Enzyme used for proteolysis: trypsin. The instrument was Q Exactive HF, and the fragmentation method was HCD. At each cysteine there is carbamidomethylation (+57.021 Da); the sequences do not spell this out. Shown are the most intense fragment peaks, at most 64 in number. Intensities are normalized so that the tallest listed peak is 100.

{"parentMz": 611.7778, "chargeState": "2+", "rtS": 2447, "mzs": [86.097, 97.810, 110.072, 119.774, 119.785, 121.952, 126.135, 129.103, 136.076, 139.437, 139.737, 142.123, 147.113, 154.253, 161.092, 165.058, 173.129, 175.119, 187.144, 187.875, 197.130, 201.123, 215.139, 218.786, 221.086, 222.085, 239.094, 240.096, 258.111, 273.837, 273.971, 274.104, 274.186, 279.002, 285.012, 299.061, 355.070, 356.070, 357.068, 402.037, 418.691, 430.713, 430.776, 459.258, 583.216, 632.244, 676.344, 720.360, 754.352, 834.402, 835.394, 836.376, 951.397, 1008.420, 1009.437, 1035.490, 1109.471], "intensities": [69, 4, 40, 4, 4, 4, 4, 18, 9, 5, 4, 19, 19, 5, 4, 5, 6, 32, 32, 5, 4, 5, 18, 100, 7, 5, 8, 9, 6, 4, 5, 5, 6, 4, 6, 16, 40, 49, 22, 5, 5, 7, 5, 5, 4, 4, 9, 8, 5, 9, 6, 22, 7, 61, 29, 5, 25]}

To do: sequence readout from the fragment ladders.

The 2+ precursor ion, m/z 611.7778, has neutral mass 1221.541 Da.

y series, read from the C-terminus, starting from water plus a proton (19.018):
y1 175.119: +156.101 = R
y2 274.186: +99.067 = V
y? 676.344: +402.158 = residues left unassigned
y? 836.376: +160.032 = C(+57.02)
y? 951.397: +115.021 = D
y? 1008.420: +57.023 = G
y? 1109.471: +101.051 = T
Final y -> MH+: 113.08 = L/I

From these steps alone: LTGDC{402.158}VR. Read L as L or I.

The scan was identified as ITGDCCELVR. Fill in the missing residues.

- C(cam)EL: calculated 402.157, observed 402.158
Calculated mass 1221.548 Da; observed 1221.541 Da.

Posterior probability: 0.90
Annotation:
- 86.097: Imm-L/I
- 175.119: y1
- 187.144: a2
- 197.130: b2-H2O
- 215.139: b2
- 274.104: internal TGD
- 274.186: y2
- 418.691: y6++
- 676.344: y5
- 836.376: y6
- 951.397: y7
- 1008.420: y8
- 1109.471: y9